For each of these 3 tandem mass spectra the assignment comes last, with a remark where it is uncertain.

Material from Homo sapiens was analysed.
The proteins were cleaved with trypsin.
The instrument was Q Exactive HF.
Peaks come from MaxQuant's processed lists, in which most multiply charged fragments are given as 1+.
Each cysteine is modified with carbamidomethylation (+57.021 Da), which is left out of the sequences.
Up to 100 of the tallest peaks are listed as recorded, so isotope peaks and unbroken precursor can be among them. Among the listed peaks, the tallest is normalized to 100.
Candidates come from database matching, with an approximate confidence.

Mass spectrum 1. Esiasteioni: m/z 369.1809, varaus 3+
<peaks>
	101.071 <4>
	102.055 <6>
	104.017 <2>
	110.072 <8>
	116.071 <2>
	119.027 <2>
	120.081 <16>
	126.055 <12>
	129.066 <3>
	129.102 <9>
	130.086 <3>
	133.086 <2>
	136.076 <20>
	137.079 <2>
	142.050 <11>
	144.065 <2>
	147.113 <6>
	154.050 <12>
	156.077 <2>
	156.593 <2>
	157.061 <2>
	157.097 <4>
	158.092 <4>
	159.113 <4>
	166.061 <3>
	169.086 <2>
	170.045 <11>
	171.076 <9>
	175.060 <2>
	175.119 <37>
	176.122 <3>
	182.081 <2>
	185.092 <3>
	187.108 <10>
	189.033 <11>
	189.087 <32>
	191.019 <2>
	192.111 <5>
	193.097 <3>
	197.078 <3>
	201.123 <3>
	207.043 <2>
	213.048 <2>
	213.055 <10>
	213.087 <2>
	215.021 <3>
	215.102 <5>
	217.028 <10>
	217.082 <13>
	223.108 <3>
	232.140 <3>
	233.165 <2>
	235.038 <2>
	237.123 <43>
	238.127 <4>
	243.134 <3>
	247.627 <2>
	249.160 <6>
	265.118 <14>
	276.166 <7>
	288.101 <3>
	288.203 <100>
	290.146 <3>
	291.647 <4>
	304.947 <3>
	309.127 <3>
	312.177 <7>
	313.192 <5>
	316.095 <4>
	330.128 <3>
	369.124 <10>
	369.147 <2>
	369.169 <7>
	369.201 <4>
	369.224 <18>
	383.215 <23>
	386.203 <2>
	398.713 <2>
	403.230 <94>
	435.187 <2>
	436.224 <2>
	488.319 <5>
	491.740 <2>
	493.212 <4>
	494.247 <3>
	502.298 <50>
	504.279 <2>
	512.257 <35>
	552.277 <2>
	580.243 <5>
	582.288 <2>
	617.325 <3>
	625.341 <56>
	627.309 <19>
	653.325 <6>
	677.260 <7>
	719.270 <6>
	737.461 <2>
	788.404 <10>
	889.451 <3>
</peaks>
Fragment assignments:
175.119 y1 +R
312.177 y2 +H
156.593 y2++
383.215 y3 +A
192.111 y3++
512.257 y4 +E
625.341 y5 +L
788.404 y6 +Y
889.451 y7 +T
217.082 b2 +SE
158.092 y1-NH3
494.247 y4-H2O
247.627 y4-H2O++
436.224 y7-H2O++
189.087 a2
102.055 immonium E
110.072 immonium H
136.076 immonium Y
137.079 immonium Y M+1
176.122 y1 M+1
Possible sequences: {"SETYLEAHR": 0.99}

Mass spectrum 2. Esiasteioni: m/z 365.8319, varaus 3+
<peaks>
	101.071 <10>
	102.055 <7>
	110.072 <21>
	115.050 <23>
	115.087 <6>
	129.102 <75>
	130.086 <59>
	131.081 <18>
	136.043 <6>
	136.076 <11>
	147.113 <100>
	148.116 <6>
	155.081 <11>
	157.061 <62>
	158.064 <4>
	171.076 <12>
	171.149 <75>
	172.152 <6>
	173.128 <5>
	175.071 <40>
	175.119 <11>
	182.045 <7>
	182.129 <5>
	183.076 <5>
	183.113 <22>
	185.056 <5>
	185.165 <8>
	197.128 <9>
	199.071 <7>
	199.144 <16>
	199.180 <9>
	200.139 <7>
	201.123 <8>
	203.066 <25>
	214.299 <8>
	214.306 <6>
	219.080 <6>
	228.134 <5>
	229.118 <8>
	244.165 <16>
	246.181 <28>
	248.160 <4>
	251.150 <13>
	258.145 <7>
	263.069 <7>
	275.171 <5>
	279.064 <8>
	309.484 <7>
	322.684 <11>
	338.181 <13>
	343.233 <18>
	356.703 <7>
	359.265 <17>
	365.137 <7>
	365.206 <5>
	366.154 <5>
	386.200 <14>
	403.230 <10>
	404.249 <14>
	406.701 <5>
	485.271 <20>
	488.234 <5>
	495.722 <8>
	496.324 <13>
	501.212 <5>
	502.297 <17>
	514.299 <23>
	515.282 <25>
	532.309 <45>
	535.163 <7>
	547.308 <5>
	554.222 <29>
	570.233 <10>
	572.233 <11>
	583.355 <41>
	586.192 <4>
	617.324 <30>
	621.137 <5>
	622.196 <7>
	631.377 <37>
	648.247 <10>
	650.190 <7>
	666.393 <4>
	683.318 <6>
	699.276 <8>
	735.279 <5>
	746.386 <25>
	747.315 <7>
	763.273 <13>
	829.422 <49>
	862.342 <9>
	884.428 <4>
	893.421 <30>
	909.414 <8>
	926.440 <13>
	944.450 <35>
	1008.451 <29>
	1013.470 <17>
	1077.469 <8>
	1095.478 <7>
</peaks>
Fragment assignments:
147.113 y1 +K
246.181 y2 +V
359.265 y3 +L
496.324 y4 +H
583.355 y5 +S
746.386 y6 +M[Dioxidation]
893.421 y7 +M[Oxidation]
1008.451 y8 +D
203.066 b2 +SD
129.102 y1-H2O
130.086 y1-NH3
829.422 y7-CH4SO
944.450 y8-CH4SO
495.722 y8-H2O++
185.056 b2-H2O
175.071 a2
1095.478 parent
338.181 int(SHL)
501.212 int(M[Dioxidation]SHL)
535.163 int(M[Oxidation]M[Dioxidation]SH)
110.072 immonium H
148.116 y1 M+1
Possible sequences: {"SDM[Oxidation]M[Dioxidation]SHLVK": 0.90}

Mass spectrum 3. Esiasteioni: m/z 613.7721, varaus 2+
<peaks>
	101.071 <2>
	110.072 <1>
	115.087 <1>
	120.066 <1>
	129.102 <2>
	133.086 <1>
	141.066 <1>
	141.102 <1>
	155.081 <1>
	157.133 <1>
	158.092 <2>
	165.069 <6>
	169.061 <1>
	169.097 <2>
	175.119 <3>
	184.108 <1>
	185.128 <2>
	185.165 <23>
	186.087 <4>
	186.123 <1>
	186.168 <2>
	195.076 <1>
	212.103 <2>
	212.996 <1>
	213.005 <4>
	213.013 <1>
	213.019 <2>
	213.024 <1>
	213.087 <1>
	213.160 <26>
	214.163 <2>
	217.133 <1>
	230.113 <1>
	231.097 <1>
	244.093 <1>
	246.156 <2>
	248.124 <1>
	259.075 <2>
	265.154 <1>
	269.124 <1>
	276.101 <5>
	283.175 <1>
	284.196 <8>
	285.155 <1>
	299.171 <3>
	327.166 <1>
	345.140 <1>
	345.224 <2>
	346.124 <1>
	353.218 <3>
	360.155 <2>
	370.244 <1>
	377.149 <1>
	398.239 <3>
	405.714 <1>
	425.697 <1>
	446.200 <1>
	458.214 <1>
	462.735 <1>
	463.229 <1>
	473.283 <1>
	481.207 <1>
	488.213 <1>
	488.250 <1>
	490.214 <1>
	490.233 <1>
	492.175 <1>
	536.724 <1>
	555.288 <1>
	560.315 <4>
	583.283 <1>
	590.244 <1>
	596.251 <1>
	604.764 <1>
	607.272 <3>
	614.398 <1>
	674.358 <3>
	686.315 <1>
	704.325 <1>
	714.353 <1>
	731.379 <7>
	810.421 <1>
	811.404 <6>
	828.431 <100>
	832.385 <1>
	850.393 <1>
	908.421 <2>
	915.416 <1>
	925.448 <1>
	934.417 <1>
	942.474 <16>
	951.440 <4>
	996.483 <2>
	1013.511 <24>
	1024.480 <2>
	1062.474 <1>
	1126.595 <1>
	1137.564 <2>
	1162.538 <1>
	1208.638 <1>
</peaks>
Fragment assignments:
120.066 y1 +T
248.124 y2 +Q
607.272 y5 +PFD
850.393 y7 +DK
425.697 y7++
951.440 y8 +T
276.101 b2 +M[Oxidation]Q
377.149 b3 +T
492.175 b4 +D
490.214 b8++
230.113 y2-H2O
231.097 y2-NH3
345.140 y3-H2O
346.124 y3-NH3
590.244 y5-NH3
832.385 y7-H2O
934.417 y8-NH3
1062.474 y9-NH3
212.103 b2-CH4SO
259.075 b2-NH3
915.416 b8-CH4SO
481.207 b8-H2O++
604.764 parent-H2O++
101.071 immonium Q
Possible sequences: {"M[Oxidation]QTDKPFDQT": 0.55}